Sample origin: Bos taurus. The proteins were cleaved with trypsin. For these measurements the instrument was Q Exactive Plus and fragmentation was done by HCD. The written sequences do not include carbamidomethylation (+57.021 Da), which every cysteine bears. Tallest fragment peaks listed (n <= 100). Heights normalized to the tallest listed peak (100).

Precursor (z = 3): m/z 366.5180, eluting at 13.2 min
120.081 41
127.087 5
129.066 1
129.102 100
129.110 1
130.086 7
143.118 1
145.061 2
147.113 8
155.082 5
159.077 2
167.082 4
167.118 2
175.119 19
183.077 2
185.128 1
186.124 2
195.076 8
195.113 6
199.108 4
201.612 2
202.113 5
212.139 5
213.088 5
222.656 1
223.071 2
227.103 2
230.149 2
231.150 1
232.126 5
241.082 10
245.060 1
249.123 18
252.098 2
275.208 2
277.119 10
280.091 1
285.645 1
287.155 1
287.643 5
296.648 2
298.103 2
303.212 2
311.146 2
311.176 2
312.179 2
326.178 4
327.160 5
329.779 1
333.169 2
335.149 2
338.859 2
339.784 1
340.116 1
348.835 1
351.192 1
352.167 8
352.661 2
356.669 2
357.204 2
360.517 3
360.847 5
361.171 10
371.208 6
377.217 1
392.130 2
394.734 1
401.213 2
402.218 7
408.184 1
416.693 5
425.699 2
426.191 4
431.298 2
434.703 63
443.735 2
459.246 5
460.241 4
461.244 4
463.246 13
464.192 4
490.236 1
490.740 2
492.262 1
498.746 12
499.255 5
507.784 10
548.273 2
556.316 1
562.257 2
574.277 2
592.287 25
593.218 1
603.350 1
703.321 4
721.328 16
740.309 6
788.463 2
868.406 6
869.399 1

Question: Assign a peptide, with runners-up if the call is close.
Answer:
- TKFEECRK | 99%

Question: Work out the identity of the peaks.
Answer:
- y1-H2O, 129.102
- y6++, 434.703
- Imm-F, 120.081
- y4, 592.287
- FE-CO internal, 249.123
- y5, 721.328
- y3, 463.246
- y7++, 498.746
- FE internal, 277.119
- y5++, 361.171
- y1, 147.113
- y5-H2O++, 352.167
- y1-NH3, 130.086
- y6, 868.406
- y3++, 232.126
- precursor-NH3+++, 360.847
- b2-H2O, 212.139
- y4-H2O++, 287.643
- y5-H2O, 703.321
- y6-NH3++, 426.191
- precursor-H2O+++, 360.517
- y5-NH3++, 352.661
- y4-H2O, 574.277
- y4++, 296.648
- b2, 230.149
- y6-H2O++, 425.699
- y2, 303.212
- y7-NH3++, 490.236
- b3, 377.217

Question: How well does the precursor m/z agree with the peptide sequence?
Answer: Using the theoretical m/z of 366.5185, one obtains an error of -1.2 ppm.

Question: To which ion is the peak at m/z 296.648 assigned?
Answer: It is y4++ at m/z 296.648: the last 4 residues (ECRK), charge 2+.

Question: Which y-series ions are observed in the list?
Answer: y1, y2, y3, y4, y5, y6 and y7.

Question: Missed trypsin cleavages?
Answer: 2 left uncut: after K2 and R7.